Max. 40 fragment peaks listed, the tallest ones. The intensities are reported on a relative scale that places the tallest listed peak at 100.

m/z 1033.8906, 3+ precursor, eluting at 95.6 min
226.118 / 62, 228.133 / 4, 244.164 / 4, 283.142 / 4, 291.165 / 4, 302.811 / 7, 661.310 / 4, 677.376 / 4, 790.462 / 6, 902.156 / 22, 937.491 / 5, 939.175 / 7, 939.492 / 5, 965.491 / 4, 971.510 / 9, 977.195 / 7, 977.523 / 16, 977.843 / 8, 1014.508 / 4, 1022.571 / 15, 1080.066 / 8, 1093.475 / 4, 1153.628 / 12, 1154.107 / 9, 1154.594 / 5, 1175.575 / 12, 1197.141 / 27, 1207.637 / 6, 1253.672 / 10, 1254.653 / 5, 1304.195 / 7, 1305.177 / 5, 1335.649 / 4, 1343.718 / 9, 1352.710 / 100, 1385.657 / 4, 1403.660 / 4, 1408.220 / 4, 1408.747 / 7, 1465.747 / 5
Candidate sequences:
* GLPQPTISFDGIYANVRMVHILTSVVGSK 0.90
Modifications: none; Calculated monoisotopic mass: 3098.6587 Da; Mass error: -2.8 ppm; Cleavages seen: 10 of 28; Protein's organism: Mus musculus; Residues the ladder does not order: G1-Q4, G11-I21, T23-V26, G27-K29
Labelled peaks: y25^2 (1352.710) | internal PQ (226.118) | y22^2 (1197.141) | y19^2 (1022.571) | y21^2 (1153.628) | y23^2 (1253.672) | y25-H2O^2 (1343.718) | y20^2 (1080.066) | y24^2 (1304.195) | y8 (790.462) | y3 (291.165) | y26-NH3^2 (1408.220) | y7 (677.376)

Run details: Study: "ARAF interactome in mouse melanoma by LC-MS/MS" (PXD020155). Derived from Mus musculus. Proteolytic enzyme: trypsin. Fragmentation by HCD; spectra measured on Q Exactive HF-X.